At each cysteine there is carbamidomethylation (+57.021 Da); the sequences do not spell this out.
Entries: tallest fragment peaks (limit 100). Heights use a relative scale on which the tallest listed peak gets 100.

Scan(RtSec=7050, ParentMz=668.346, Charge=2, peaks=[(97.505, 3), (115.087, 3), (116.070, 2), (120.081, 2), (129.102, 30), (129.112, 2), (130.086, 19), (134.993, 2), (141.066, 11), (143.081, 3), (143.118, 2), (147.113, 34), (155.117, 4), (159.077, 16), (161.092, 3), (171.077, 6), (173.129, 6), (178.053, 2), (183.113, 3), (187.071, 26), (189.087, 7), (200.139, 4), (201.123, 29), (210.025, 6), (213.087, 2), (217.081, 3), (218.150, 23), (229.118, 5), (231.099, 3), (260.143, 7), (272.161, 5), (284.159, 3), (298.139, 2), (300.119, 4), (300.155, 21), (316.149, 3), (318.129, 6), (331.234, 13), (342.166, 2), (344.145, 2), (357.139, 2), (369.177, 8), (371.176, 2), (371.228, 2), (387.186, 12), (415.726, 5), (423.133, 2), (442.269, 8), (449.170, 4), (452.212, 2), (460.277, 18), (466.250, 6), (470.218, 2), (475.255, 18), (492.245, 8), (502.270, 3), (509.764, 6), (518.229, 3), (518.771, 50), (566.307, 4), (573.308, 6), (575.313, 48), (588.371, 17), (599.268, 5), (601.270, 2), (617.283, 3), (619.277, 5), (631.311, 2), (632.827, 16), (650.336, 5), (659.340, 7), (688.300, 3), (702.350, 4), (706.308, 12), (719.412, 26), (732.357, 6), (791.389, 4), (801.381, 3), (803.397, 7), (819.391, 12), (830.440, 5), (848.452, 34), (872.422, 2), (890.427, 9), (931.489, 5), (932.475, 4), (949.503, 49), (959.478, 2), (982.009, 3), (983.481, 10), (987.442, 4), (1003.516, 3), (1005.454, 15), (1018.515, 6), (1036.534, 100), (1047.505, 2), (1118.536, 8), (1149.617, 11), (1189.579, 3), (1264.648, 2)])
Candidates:
1) ADISTEMKELAK, very high, 99%
PTMs: none | Elemental formula: C56H98N14O21S | Calculated mass: 1334.6752 Da | Share of listed intensity explained: 81% | Precursor neutral mass: 1334.677 Da
Peak labels:
ion	m/z
y1-18	129.102
y1-17	130.086
y1	147.113
a2	159.077
int. ST-28	161.092
int. ST-18	171.077
b2	187.071
int. ST	189.087
y2-18	200.139
y2-17	201.123
int. TE-18	213.087
y2	218.150
int. DI	229.118
int. TE	231.099
int. MK	260.143
a3	272.161
int. DIS-18	298.139
int. STE-18	300.119
b3	300.155
int. DIS	316.149
int. STE	318.129
y3	331.234
b4-18	369.177
int. KEL	371.228
b4	387.186
y7-18^2	415.726
y4-18	442.269
int. STEM	449.170
y4	460.277
y8-18^2	466.250
y8^2	475.255
int. MKEL	502.270
y9-18^2	509.764
int. EMKE	518.229
y9^2	518.771
y10-18^2	566.307
y10^2	575.313
y5	588.371
b6-18	599.268
b6	617.283
y11^2	632.827
precursor-18^2	659.340
y6	719.412
y7-18	830.440
y7	848.452
y8-18	931.489
y8-17	932.475
y8	949.503
b9-18	987.442
b9	1005.454
y9-18	1018.515
y9	1036.534
b10	1118.536
y10	1149.617
b11	1189.579
y11	1264.648

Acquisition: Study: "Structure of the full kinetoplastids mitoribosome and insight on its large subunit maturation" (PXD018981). Organisms in this study: Leishmania tarentolae and Trypanosoma cruzi cruzi. The protease used was trypsin. Data were collected on Q Exactive.